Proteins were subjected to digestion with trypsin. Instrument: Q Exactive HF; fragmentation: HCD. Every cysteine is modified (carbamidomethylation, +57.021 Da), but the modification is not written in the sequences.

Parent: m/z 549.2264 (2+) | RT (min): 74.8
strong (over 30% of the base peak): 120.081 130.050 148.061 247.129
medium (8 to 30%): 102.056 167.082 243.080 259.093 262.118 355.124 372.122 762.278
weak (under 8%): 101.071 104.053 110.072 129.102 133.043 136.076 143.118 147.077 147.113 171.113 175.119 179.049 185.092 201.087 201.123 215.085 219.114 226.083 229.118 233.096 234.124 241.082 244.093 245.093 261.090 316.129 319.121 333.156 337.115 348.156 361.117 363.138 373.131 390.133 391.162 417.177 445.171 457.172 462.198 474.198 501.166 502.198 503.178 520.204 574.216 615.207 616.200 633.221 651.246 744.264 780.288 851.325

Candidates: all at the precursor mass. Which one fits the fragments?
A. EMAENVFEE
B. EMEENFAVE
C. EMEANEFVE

Answer: B (EMEENFAVE).

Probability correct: 99%
Fragment assignments: y1 at 148.061, y2 at 247.129, b2 at 261.090, b3 at 390.133, b5 at 633.221, b6 at 780.288, b7 at 851.325, y1-18 at 130.050, y2-18 at 229.118, b2-18 at 243.080, b3-18 at 372.122, b4-18 at 501.166, b5-18 at 615.207, b6-18 at 762.278, a1 at 102.056, a2 at 233.096, AV-28 internal at 143.118, AV internal at 171.113, FA internal at 219.114, EN-18 internal at 226.083, NF-28 internal at 234.124, EE-18 internal at 241.082, EN internal at 244.093, EE internal at 259.093, NF internal at 262.118, NFA internal at 333.156, ENF internal at 391.162, ENFA internal at 462.198, EENF internal at 520.204, imm. M at 104.053, imm. F at 120.081